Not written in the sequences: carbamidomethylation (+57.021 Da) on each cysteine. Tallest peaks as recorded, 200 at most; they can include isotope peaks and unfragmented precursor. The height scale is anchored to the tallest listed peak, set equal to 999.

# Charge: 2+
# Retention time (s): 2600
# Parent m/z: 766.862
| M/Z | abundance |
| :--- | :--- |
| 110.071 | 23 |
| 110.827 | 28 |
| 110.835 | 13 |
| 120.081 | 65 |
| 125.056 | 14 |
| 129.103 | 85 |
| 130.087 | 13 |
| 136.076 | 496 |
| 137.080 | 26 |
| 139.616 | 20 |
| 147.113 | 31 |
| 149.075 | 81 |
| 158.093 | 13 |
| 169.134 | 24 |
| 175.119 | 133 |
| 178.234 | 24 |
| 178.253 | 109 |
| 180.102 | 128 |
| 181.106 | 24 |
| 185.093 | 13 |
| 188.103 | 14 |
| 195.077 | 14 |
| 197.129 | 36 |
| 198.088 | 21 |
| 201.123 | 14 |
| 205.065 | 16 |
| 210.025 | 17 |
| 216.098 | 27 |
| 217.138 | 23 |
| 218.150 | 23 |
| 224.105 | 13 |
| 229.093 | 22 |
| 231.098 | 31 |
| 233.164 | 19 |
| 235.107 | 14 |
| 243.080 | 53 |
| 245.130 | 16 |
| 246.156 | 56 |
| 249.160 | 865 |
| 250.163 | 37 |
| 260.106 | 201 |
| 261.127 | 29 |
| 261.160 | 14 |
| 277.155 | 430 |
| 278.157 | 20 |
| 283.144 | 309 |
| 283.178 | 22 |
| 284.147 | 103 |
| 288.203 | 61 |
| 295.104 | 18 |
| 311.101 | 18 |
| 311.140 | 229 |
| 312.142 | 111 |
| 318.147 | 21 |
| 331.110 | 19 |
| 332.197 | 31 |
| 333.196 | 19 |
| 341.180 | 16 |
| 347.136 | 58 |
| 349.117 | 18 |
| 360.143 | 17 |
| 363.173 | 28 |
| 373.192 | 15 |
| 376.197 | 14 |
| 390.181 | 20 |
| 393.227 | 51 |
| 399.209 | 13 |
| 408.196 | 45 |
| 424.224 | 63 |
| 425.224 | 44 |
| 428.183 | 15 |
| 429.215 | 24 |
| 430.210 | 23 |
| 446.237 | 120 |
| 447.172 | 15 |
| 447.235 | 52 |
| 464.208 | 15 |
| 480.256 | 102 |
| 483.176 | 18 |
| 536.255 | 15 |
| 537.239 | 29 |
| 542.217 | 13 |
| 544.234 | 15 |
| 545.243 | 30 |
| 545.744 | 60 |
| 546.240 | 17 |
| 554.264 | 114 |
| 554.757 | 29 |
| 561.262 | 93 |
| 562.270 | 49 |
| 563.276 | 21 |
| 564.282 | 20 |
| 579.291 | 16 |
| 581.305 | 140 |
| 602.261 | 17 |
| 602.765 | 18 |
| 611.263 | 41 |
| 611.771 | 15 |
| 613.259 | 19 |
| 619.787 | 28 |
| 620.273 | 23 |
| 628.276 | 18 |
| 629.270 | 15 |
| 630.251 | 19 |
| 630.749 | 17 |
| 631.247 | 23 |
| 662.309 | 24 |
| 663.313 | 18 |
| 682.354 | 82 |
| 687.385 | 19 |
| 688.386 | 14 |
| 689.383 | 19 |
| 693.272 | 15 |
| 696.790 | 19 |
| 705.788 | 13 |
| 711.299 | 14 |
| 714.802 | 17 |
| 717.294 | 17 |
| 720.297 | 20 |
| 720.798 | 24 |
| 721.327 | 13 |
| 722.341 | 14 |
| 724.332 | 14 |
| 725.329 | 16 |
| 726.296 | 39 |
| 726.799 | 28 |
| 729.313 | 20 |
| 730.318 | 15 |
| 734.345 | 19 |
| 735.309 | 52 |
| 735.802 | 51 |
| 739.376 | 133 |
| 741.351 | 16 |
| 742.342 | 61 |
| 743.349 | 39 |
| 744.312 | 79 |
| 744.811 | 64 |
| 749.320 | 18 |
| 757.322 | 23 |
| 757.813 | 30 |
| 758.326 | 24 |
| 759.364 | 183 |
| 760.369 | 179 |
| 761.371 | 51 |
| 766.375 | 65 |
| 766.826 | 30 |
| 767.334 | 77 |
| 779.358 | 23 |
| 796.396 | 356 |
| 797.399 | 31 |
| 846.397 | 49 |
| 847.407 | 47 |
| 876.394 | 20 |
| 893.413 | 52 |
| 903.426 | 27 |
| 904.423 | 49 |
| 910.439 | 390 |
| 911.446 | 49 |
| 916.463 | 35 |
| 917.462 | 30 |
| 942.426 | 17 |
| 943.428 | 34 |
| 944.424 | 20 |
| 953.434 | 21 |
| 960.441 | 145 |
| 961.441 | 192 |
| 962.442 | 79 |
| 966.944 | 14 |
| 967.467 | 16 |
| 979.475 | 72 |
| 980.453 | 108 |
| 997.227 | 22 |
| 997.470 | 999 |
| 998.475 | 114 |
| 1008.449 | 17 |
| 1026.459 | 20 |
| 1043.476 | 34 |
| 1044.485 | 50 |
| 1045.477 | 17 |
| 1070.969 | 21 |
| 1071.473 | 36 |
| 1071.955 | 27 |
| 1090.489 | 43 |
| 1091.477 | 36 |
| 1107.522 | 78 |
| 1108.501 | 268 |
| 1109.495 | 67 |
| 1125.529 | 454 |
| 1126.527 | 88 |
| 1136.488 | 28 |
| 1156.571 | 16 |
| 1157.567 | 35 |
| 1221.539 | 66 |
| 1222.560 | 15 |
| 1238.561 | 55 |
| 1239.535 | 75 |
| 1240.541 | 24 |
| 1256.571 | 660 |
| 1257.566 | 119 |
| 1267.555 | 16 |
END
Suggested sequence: YIMQSNGGTTSFAR
Conf.: 99%
Modified residues: none
Calculated monoisotopic mass: 1531.7089 Da
Intensity explained: 55%
Measured neutral mass: 1531.709 Da
Annotation: 120.081 immonium F, 136.076 immonium Y, 137.080 immonium Y isotope, 158.093 y(1)-NH3, 175.119 y(1), 188.103 internal QS-CO, 198.088 internal QS-H2O, 216.098 internal QS, 217.138 internal IM-CO, 229.093 internal NGG, 235.107 internal SF, 245.130 internal IM, 246.156 y(2), 249.160 a(2), 250.163 a(2) isotope, 260.106 internal MQ, 277.155 b(2), 278.157 b(2) isotope, 373.192 internal IMQ, 376.197 y(3)-NH3, 390.181 b(3)-H2O, 393.227 y(3), 408.196 b(3), 480.256 y(4), 536.255 b(4), 554.264 y(11)-H2O^2+, 554.757 y(11)-NH3^2+, 581.305 y(5), 619.787 y(12)-H2O^2+, 620.273 y(12)-NH3^2+, 682.354 y(6), 720.297 b(6)-NH3, 722.341 y(7)-NH3, 739.376 y(7), 796.396 y(8), 797.399 y(8) isotope, 893.413 y(9)-NH3, 910.439 y(9), 911.446 y(9) isotope, 980.453 y(10)-NH3, 997.470 y(10), 998.475 y(10) isotope, 1107.522 y(11)-H2O, 1108.501 y(11)-NH3, 1125.529 y(11), 1126.527 y(11) isotope, 1238.561 y(12)-H2O, 1239.535 y(12)-NH3, 1240.541 y(12)-NH3 isotope, 1256.571 y(12), 1257.566 y(12) isotope
Further peaks fit a co-eluting peptide: YFLM[Oxidation]GGSPTDNNAK, charge 2, m/z 765.85; its peaks: 147.113 y(1), 218.150 y(2), 311.140 b(2), 424.224 b(3), 446.237 y(4), 561.262 y(5), 628.276 b(5), 662.309 y(6), 759.364 y(7), 846.397 y(8), 960.441 y(10)

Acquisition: Source species: Moorella thermoacetica ATCC 39073. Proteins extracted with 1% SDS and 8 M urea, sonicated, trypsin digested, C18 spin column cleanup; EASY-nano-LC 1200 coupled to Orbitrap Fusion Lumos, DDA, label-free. Protease: trypsin. Spectra were recorded on Orbitrap Fusion Lumos using HCD fragmentation.